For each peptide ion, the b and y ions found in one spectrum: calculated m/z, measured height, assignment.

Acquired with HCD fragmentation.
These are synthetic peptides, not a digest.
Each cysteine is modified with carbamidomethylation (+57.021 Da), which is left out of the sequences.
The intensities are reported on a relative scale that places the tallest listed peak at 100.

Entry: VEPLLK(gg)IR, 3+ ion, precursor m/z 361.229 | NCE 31
175.119 25 y1
229.118 32 b2
288.203 34 y2
322.216 1 y4^2
326.171 3 b3
427.285 8 y6^2
439.255 1 b4
530.341 48 y3
643.425 100 y4
756.509 64 y5

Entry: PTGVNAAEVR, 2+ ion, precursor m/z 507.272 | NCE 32
175.119 11 y1
199.108 30 b2
256.129 21 b3
274.187 32 y2
355.198 10 b4
403.230 5 y3
458.746 3 y9^2
469.241 3 b5
474.267 19 y4
540.278 2 b6
545.304 24 y5
659.347 67 y6
740.357 2 b8
758.416 13 y7
815.437 100 y8
916.485 77 y9

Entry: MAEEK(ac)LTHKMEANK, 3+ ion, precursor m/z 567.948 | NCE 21
147.113 1 y1
203.085 18 b2
332.127 3 b3
429.219 1 y7^2
461.170 1 b4
479.742 3 y8^2
536.284 3 y9^2
555.784 2 b9^2
592.276 3 y5
621.337 11 y10^2
685.858 20 y11^2
750.380 100 y12^2
778.366 4 b13^2
785.898 86 y13^2

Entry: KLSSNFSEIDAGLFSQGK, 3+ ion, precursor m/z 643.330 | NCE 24
147.113 14 y1
204.134 11 y2
242.186 6 b2
332.193 9 y3
340.192 9 y6^2
382.701 3 b7^2
404.222 11 y8^2
419.225 34 y4
447.222 9 b8^2
461.735 3 y9^2
503.764 9 b9^2
518.277 11 y10^2
530.293 9 b5
561.277 31 b10^2
566.293 100 y5
596.796 20 b11^2
625.307 37 b12^2
626.314 9 y12^2
677.362 20 b6
679.377 34 y6
681.849 11 b13^2
736.399 100 y7
755.383 9 b14^2
764.394 11 b7
798.899 6 b15^2
807.436 37 y8
893.436 77 b8
922.463 51 y9
1006.520 11 b9
1035.547 11 y10
1121.547 17 b10
1164.589 3 y11
1192.584 3 b11
1249.606 20 b12
1362.690 3 b13

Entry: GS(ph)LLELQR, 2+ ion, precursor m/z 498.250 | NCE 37
175.119 27 y1
303.178 12 y2
416.262 38 y3
545.304 88 y4
658.388 100 y5
771.472 5 y6

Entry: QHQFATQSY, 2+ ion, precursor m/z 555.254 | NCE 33
182.081 100 y1
266.125 36 b2
269.113 88 y2
306.648 6 b5^2
357.172 4 b6^2
394.183 29 b3
421.201 2 b7^2
541.252 22 b4
612.289 32 b5
713.337 21 b6
841.395 14 b7
928.427 4 b8

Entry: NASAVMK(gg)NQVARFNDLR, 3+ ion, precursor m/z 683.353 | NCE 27
175.119 5 y1
186.087 29 b2
273.119 5 b3
288.203 56 y2
344.156 8 b4
410.725 1 y6^2
443.225 5 b5
446.243 3 y7^2
495.778 1 y8^2
559.807 3 y9^2
616.828 15 y10^2
664.341 2 y5
737.897 24 y11^2
803.418 74 y12^2
816.403 1 b7
852.952 57 y13^2
880.928 6 b15^2
888.470 54 y14^2
931.986 100 y15^2
967.505 7 y16^2

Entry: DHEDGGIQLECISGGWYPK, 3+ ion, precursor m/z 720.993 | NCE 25
147.113 5 y1
244.166 48 y2
253.093 3 b2
362.648 8 b7^2
382.136 3 b3
407.229 19 y3
426.678 23 b8^2
454.237 3 y8^2
483.220 20 b9^2
497.163 2 b4
534.253 10 y9^2
547.741 19 b10^2
593.308 4 y4
598.774 3 y10^2
611.206 22 b6
627.756 13 b11^2
650.330 11 y5
655.316 4 y11^2
684.298 4 b12^2
707.351 43 y6
724.290 39 b7
727.814 7 b13^2
784.836 3 b15^2
794.383 100 y7
852.348 71 b8
877.876 5 b16^2
907.467 31 y8
959.407 5 b17^2
965.432 25 b9
1067.498 53 y9
1094.475 28 b10
1196.541 24 y10
1254.505 16 b11
1309.625 11 y11
1367.590 3 b12
1568.665 4 b15

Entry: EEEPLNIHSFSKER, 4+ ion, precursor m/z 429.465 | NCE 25
259.092 2 b2
335.182 2 y8^3
373.196 7 y9^3
377.198 4 y6^2
410.891 6 y10^3
443.242 100 y11^3
445.728 13 y7^2
502.270 7 y8^2
519.289 3 y4
559.291 20 y9^2
615.833 11 y10^2
664.359 2 y11^2
666.357 1 y5
753.389 3 y6

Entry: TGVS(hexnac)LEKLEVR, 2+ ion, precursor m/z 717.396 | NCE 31
159.076 19 b2
175.119 30 y1
258.145 23 b3
274.187 100 y2
403.230 20 y3
443.771 9 y7^2
516.314 33 y4
644.409 70 y5
773.452 64 y6
886.536 45 y7
1176.647 10 y8